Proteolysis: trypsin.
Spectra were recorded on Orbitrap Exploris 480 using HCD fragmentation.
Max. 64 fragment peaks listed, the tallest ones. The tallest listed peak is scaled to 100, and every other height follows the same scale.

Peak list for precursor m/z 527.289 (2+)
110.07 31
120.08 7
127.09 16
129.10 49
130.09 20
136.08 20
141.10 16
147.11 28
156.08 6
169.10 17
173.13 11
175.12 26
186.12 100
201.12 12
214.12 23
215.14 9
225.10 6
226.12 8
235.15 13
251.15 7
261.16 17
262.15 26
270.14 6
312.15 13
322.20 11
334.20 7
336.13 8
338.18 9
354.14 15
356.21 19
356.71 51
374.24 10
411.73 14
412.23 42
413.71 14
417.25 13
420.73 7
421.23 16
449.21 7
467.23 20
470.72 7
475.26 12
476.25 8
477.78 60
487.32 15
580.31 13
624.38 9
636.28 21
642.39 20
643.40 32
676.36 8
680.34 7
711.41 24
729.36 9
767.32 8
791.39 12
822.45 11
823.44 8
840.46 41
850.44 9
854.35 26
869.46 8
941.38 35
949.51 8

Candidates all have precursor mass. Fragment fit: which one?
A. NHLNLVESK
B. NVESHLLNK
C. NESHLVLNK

NVESHLLNK, candidate B.

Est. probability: 99%
Annotation: imm H = 110.07, y1-H2O = 129.10, y1-NH3 = 130.09, y1 = 147.11, a2 = 186.12, b2 = 214.12, y2 = 261.16, internal-ESH-H2O = 336.13, internal-SHL = 338.18, internal-ESH = 354.14, y6^2 = 356.21, y3 = 374.24, y7-H2O^2 = 411.73, y7^2 = 420.73, internal-ESHL = 467.23, y4 = 487.32, y5 = 624.38, b6 = 680.34, y6 = 711.41, y7-H2O = 822.45, y7 = 840.46
Probable second peptide in the scan: ISSMC(+57.02)VDSR, 2+, precursor 527.74. Ions: y1 = 175.12, b2 = 201.12, y2 = 262.15, y4 = 476.25, y5 = 636.28, y6 = 767.32, y7 = 854.35, y8 = 941.38